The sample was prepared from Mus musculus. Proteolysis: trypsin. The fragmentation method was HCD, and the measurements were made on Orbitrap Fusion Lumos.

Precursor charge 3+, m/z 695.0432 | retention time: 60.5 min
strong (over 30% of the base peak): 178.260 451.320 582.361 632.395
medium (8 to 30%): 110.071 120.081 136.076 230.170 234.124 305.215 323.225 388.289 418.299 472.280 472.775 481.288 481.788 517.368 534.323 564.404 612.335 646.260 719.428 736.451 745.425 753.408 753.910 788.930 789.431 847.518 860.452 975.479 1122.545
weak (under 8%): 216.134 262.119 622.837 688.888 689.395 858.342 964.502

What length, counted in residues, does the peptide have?
Residue count: 12.

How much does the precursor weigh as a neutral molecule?
It comes to 2082.108 Da, via (m/z − 1.00728) × 3.

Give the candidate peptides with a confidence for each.
LVDSK(tmtpro)NFDDYMK(tmtpro)
Certainty: confident, 99%
Lower-ranked matches: none

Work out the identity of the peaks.
451.320  y(1)
582.361  y(2)
745.425  y(3)
305.215  tag ion
975.479  y(5)
860.452  y(4)
136.076  immonium Y
472.775  b(6)-NH3 2+
120.081  immonium F
472.280  b(6)-H2O 2+
1122.545  y(6)
481.788  b(6) 2+ isotope
481.288  b(6) 2+
612.335  b(8) 2+
847.518  b(5)
234.124  int. NF-CO
262.119  int. NF

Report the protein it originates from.
Fatty acid-binding protein, heart (Fabp3, P11404), residues 11 to 22.

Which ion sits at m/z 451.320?
That peak, m/z 451.320, is y(1): the last residue (K), charge 1+.